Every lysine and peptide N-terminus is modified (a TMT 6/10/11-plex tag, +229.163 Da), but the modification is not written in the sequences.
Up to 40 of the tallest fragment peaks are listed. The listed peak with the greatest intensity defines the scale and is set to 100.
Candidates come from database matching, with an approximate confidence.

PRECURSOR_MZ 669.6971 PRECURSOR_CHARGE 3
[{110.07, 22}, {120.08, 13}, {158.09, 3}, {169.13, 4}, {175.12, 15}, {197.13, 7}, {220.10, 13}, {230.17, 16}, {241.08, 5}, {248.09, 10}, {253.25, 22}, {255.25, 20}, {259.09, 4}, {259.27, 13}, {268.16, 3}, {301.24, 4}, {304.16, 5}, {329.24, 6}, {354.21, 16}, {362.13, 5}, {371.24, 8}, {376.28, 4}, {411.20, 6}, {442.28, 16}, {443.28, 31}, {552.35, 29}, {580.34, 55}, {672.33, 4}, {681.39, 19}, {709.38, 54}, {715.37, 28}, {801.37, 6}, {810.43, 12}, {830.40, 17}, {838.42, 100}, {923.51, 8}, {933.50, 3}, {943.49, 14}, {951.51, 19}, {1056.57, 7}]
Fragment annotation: b5 = 838.42, b3 = 580.34, b4 = 709.38, b2 = 443.28, a3 = 552.35, y7 = 715.37, Imm-H = 110.07, a4 = 681.39, b6 = 951.51, y8 = 830.40, cleaved tag = 230.17, y3-NH3 = 354.21, y4 = 442.28, y1 = 175.12, y9 = 943.49, a5 = 810.43, y3 = 371.24, a6 = 923.51, int(PV) = 197.13, y10 = 1056.57, b1 = 329.24, b5-NH3++ = 411.20, int(EE-H2O) = 241.08, a1 = 301.24, int(PV-CO) = 169.13, int(EE) = 259.09, y1-NH3 = 158.09, int(APV) = 268.16, b6-H2O = 933.50
Proposed peptide: VNHEELILDGSEAPVR (prob. 0.99)
Monoisotopic mass: 2006.0636 Da | Explained intensity: 82% | Cleavages seen: 12 of 15 | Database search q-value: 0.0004 | Source protein: tripeptidyl-peptidase II (KIW84_012936, A0A9D5BIU3) | Residues: 824-839 | Residues whose order the peaks leave open: G10-E12, P14-V15

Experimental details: The material is from Lathyrus oleraceus subsp. oleraceus. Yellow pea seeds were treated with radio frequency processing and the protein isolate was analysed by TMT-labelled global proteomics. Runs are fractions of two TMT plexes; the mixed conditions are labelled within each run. Experimental condition: material: seed protein isolate. Proteins were subjected to digestion with trypsin. Instrument for these spectra: Q Exactive.